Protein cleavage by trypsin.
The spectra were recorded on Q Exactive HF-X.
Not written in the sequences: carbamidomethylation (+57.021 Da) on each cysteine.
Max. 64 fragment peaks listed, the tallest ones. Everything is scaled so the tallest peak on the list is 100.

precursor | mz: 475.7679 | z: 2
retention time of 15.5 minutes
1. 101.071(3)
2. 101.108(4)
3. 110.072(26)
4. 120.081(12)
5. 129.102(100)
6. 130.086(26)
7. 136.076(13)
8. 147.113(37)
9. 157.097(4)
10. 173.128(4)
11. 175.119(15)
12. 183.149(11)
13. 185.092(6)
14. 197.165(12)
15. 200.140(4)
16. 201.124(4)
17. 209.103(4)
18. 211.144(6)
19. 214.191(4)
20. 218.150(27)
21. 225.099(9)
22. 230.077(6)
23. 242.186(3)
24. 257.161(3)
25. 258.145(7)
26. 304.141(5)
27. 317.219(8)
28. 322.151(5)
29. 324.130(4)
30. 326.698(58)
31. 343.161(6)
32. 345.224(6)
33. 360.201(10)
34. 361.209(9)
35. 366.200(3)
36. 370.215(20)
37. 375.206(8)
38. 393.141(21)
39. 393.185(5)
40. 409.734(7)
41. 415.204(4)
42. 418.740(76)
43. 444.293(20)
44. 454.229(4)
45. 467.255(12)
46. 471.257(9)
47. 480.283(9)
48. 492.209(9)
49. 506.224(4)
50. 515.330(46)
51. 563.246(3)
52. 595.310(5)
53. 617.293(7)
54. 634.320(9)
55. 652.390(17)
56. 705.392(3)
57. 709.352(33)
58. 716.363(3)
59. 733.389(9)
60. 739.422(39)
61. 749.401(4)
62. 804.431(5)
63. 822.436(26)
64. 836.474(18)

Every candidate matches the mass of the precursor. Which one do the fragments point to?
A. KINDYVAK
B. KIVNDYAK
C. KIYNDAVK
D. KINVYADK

The peptide is KINDYVAK (A).

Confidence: 99%
Ion assignments: {"y1": 147.113, "y2": 218.150, "y3": 317.219, "y4": 480.283, "y5": 595.310, "y6": 709.352, "y7": 822.436, "b2": 242.186, "b4": 471.257, "b5": 634.320, "b6": 733.389, "b7": 804.431, "y1-H2O": 129.102, "y1-NH3": 130.086, "y2-H2O": 200.140, "y2-NH3": 201.124, "b4-NH3": 454.229, "b5-NH3": 617.293, "b6-NH3": 716.363, "a1": 101.108, "a2": 214.191, "a6": 705.392, "prec-NH3++": 467.255, "IND internal": 343.161, "NDY internal": 393.141, "NDYV internal": 492.209, "INDY internal": 506.224, "Y immonium": 136.076}
Likely interfering peptide: IPSHAVVAR (2+), giving y1 175.119, b2 211.144, y3 345.224, y4 444.293, y5 515.330, y6 652.390, y7 739.422, y8 836.474